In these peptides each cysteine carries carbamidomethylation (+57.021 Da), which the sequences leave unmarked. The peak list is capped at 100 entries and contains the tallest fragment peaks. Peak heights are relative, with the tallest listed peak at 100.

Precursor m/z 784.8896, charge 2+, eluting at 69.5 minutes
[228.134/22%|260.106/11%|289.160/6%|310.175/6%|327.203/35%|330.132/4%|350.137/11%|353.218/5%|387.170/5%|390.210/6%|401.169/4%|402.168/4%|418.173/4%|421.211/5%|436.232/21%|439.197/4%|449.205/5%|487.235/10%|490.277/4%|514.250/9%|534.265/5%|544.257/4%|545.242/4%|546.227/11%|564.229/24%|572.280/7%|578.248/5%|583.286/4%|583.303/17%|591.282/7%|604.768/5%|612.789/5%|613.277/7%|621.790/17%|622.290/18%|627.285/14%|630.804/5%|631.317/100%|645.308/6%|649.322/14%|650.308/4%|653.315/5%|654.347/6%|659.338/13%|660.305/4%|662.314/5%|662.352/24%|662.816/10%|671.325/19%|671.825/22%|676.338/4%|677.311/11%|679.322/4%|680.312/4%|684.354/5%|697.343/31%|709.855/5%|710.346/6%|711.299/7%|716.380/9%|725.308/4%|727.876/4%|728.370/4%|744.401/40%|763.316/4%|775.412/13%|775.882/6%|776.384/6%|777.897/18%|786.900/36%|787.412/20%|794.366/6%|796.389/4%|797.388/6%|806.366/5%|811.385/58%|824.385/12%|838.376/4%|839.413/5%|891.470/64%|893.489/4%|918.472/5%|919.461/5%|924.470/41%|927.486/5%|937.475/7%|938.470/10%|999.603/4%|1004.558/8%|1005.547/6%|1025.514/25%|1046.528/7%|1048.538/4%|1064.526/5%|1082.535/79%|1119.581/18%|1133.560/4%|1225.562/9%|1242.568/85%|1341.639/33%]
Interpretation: NIVCGTLNNFFNR [0.99]
Modified residues: only the fixed ones
Intensity explained: 49%
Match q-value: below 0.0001
Measured neutral mass: 1567.765 Da
Order not shown by the fragments: N12-R13
Fragment annotation:
  1242.57 y10
  1082.54 y9
  811.39 y6
  924.47 y7
  327.20 b3
  1341.64 y11
  697.34 y5
  1025.51 y8
  671.83 y11(2+)+i
  228.13 b2
  436.23 y3
  671.33 y11(2+)
  622.29 y10(2+)+i
  621.79 y10(2+)
  583.30 y4
  627.29 b6-H2O
  260.11 internal VC
  662.82 y11-NH3(2+)
  487.24 b4
  1225.56 y10-NH3
  613.28 y10-NH3(2+)
  310.18 b3-NH3
  776.38 prec-NH3(2+)
  289.16 y2
  645.31 b6
  775.88 prec-H2O(2+)
  794.37 y6-NH3
  1064.53 y9-H2O
  612.79 y10-H2O(2+)
  662.31 y11-H2O(2+)
  728.37 y12(2+)+i
  418.17 internal VCGT
  1133.56 b10
  727.88 y12(2+)
  544.26 b5
  680.31 y5-NH3

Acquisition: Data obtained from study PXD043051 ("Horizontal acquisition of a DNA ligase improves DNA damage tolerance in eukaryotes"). The sample was sourced from Adineta vaga. Sample details: material: whole animal soluble protein extract. The sample was digested using trypsin. The peptides were measured on timsTOF Pro.